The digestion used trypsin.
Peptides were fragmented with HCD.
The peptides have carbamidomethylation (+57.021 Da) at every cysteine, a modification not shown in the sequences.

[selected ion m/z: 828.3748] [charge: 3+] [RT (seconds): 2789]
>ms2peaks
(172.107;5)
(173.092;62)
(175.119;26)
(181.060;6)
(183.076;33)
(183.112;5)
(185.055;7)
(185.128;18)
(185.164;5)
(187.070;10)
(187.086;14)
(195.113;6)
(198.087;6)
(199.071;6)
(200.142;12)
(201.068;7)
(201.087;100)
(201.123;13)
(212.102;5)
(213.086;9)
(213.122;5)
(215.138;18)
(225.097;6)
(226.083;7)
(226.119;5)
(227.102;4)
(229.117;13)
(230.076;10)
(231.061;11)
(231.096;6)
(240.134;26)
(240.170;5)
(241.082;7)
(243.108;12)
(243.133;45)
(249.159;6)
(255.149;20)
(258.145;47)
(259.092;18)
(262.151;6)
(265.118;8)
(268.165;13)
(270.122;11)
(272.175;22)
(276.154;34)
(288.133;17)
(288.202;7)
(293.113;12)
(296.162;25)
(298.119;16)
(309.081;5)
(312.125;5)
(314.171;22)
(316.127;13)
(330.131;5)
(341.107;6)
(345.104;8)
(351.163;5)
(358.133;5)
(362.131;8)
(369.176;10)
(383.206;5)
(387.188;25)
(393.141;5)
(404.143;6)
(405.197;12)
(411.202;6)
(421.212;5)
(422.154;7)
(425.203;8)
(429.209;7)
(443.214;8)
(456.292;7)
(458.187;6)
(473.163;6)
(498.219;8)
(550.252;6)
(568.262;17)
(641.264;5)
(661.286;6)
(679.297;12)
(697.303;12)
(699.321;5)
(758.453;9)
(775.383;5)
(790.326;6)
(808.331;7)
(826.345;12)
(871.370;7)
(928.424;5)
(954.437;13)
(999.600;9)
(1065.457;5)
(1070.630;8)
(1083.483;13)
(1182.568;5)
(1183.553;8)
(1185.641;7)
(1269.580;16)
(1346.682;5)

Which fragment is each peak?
{"y2 +EK": 276.154, "y3 +E": 405.197, "y4 +Y": 568.262, "y5 +E": 697.303, "y6 +E": 826.345, "y7 +K": 954.437, "y8 +E": 1083.483, "y10 +SV": 1269.580, "y11^2 +Q": 699.321, "y14^2 +DDN": 871.370, "b2 +EA": 201.087, "b3 +L": 314.171, "b4 +E": 443.214, "y2-H2O": 258.145, "y3-H2O": 387.188, "y4-H2O": 550.252, "y5-H2O": 679.297, "y6-H2O": 808.331, "b2-H2O": 183.076, "b3-H2O": 296.162, "b4-H2O": 425.203, "a2": 173.092, "AL internal": 185.128, "LD-CO internal": 201.123, "LE-CO internal": 215.138, "LD internal": 229.117, "DN internal": 230.076, "DD internal": 231.061, "EE-CO internal": 231.096, "EE-H2O internal": 241.082, "NQ internal": 243.108, "LE internal": 243.133, "EE internal": 259.092, "EY-CO internal": 265.118, "EW-CO internal": 288.133, "EY internal": 293.113, "EW-H2O internal": 298.119, "EW internal": 316.127, "DDN internal": 345.104, "DNQ internal": 358.133, "EEY-H2O internal": 404.143, "LEW-H2O internal": 411.202, "EEY internal": 422.154, "LEW internal": 429.209, "LDDN internal": 458.187, "DDNQ internal": 473.163}

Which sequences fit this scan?
EALEWLDDNQSVEKEEYEEK (0.99)

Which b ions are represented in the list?
b2, b3 and b4.

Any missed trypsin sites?
Missed after K14; count 1.

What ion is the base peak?
At m/z 201.087 the ion is b2, which denotes the first 2 residues (EA), charge 1+.

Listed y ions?
y2, y3, y4, y5, y6, y7, y8, y10, y11 and y14.